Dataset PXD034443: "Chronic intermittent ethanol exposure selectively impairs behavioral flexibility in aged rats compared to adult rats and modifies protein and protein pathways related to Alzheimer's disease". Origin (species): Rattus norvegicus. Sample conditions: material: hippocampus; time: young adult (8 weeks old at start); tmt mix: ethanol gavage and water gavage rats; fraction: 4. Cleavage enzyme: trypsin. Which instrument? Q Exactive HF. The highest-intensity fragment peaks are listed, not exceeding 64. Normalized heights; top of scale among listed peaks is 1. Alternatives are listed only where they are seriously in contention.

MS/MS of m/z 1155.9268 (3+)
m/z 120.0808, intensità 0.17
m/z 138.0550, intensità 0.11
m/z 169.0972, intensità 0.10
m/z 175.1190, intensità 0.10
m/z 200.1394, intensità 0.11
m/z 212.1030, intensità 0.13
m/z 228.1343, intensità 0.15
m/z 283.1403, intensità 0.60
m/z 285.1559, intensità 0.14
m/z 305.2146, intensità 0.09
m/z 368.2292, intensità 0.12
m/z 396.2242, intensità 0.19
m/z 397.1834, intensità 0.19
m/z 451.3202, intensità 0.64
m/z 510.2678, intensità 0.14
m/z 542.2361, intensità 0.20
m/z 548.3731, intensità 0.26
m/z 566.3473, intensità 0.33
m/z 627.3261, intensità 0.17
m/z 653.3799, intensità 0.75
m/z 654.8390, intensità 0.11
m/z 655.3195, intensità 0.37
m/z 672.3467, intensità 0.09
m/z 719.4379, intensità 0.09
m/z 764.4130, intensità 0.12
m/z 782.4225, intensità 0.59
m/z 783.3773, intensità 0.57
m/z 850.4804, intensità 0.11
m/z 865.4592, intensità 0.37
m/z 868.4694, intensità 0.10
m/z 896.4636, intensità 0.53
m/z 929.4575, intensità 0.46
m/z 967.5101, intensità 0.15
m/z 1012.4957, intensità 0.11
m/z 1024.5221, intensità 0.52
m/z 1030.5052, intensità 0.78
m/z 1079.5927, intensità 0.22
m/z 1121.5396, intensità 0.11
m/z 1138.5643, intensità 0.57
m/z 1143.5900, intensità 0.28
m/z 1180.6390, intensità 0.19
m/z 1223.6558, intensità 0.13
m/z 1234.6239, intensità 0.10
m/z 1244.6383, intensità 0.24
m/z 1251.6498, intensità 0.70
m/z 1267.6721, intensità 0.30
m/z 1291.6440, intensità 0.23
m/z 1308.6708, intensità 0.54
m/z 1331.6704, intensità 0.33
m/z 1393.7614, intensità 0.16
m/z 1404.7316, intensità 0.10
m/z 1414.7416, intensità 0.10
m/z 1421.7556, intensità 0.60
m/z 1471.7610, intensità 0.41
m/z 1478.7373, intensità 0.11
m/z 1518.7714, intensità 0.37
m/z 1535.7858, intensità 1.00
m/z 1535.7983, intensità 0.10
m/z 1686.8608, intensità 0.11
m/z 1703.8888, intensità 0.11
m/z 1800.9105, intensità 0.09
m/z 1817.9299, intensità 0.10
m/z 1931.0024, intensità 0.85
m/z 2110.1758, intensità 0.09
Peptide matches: {"FQEHLQLQNLGINPANIGFSTLTM(ox)ESDK(tmtpro)": "confident, 99%"}
Modifications: oxidation on M24 and a TMTpro tag on K28; Chemical formula: C146[13C]7H242N38[15N]2O49S; Calculated monoisotopic mass: 3464.7571 Da; Backbone bonds with an ion: 23 of 27; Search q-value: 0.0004; Source protein: Clathrin heavy chain 1 (Cltc, P11442); Protein positions: 9-36; Organism: Rattus norvegicus; Neutral mass: 3464.759 Da; Residues whose order the peaks leave open: F1-H4, P14-A15
Assignments:
y1 +K(tmtpro)	451.32
y2 +D	566.35
y3 +S	653.38
y4 +E	782.42
y5 +M(ox)	929.46
y6 +T	1030.51
y7 +L	1143.59
y8 +T	1244.64
y9 +S	1331.67
y10 +F	1478.74
b4	542.24
b5 +L	655.32
b6 +Q	783.38
b7 +L	896.46
b8 +Q	1024.52
b9 +N	1138.56
b10 +L	1251.65
b11 +G	1308.67
b11^2+	654.84
b12 +I	1421.76
b13 +N	1535.80
b15 +PA	1703.89
b16 +N	1817.93
b17 +I	1931.00
y4-H2O	764.41
y5-CH4SO	865.46
y6-H2O	1012.50
y7-CH4SO	1079.59
y8-CH4SO	1180.64
y9-CH4SO	1267.67
y10-CH4SO	1414.74
y11-CH4SO	1471.76
b9-NH3	1121.54
b10-NH3	1234.62
b11-NH3	1291.64
b12-NH3	1404.73
b13-NH3	1518.77
b15-NH3	1686.86
b16-NH3	1800.91
a5	627.33
a7	868.47
a10	1223.66
a12	1393.76
PA internal	169.10
NL-CO internal	200.14
NP internal	212.10
NL internal	228.13
NPA internal	283.14
NLG internal	285.16
INPA internal	396.22
NPAN internal	397.18
F immonium	120.08
tag ion	305.21